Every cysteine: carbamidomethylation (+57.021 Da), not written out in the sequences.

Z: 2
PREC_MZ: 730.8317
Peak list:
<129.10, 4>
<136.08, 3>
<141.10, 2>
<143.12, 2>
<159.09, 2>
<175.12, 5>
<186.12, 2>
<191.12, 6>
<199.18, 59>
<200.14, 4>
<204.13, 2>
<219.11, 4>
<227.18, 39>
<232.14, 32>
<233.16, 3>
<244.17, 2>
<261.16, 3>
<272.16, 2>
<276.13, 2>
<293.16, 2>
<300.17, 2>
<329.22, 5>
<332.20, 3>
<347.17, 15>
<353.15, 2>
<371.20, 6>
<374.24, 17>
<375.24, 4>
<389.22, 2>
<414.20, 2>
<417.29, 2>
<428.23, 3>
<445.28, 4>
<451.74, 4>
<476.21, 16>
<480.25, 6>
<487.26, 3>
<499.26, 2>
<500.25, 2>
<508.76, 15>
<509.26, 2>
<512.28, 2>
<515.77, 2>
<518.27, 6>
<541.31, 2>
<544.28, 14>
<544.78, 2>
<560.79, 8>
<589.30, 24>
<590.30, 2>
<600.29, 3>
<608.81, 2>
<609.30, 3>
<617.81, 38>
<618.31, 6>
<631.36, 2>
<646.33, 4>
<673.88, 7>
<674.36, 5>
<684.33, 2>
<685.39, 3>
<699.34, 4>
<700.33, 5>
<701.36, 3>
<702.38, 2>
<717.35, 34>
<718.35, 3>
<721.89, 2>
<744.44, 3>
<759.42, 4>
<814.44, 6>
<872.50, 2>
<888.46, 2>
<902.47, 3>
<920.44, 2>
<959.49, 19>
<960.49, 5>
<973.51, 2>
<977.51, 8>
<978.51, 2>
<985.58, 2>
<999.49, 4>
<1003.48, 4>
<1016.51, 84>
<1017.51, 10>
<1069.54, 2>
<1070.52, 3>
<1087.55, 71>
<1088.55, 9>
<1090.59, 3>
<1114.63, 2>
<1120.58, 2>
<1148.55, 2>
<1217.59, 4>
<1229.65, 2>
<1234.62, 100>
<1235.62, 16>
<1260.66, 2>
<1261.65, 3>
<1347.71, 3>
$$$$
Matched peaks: {"1234.62": "y10+", "1016.51": "y8+", "1087.55": "y9+", "199.18": "a2+", "227.18": "b2+", "617.81": "y10++", "374.24": "b3+", "1235.62": "y10+ isotope", "508.76": "y8++", "544.28": "y9++", "1017.51": "y8+ isotope", "674.36": "y11++", "1217.59": "y10-NH3+", "375.24": "b3+ isotope", "445.28": "b4+", "999.49": "y8-NH3+", "1347.71": "y11+", "1070.52": "y9-NH3+", "417.29": "a4+", "1069.54": "y9-H2O+"}
Candidate peptides:
  ILM(ox)ACELGDS(ph)KK, 99%
Molecular formula: C57H102N15O23PS2 | Error: +2.5 ppm | Matched intensity: 57% | Measured neutral mass: 1459.649 Da | Order not fixed by the main ion series: C5-K12

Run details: The specimen is from Plasmodium berghei anka. Recorded for this sample: strain: ANKA; extract: anti-HA co-immunoprecipitation. The fragment scans are low resolution (about ±0.5 m/z).